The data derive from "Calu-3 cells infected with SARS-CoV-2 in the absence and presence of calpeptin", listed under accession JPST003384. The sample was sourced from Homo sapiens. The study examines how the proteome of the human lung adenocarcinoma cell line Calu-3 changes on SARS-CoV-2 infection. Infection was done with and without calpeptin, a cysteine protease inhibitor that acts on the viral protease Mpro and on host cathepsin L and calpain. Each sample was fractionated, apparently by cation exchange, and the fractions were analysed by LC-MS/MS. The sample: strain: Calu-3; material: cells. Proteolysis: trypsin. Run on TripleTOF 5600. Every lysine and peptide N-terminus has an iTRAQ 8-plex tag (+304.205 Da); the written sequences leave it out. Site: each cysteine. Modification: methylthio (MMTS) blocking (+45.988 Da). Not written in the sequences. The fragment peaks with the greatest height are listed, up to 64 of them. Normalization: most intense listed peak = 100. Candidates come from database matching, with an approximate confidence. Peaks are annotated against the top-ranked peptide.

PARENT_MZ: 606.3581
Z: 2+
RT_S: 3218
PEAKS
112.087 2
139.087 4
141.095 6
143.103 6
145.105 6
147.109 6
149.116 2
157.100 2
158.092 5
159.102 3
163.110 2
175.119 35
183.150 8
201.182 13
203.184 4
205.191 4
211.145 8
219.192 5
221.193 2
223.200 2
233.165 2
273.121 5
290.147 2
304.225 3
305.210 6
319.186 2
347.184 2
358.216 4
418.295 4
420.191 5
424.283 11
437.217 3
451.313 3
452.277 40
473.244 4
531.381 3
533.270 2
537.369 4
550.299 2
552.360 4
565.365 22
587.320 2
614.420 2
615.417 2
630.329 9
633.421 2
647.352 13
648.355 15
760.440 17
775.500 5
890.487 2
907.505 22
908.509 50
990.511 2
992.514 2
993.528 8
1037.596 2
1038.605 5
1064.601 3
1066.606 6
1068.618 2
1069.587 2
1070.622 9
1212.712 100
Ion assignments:
- 175.119: y1 +R
- 290.147: y2 +D
- 437.217: y3 +F
- 550.299: y4 +L
- 647.352: y5 +P
- 760.440: y6 +L
- 452.277: b1 +F
- 565.365: b2 +L
- 775.500: b4 +PL
- 1037.596: b6 +FD
- 158.092: y1-NH3
- 273.121: y2-NH3
- 420.191: y3-NH3
- 533.270: y4-NH3
- 630.329: y5-NH3
- 424.283: a1
- 537.369: a2
- 112.087: imm R-NH3
- 305.210: intact tag
First choice: FLPLFDR, 99%
Mods: only the fixed ones
Elemental formula: C52[13C]7H90N13[15N]O13
Monoisotopic mass: 1210.7017 Da
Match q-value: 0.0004
Species: Homo sapiens
Neutral mass: 1210.702 Da
Residues whose order the peaks leave open: none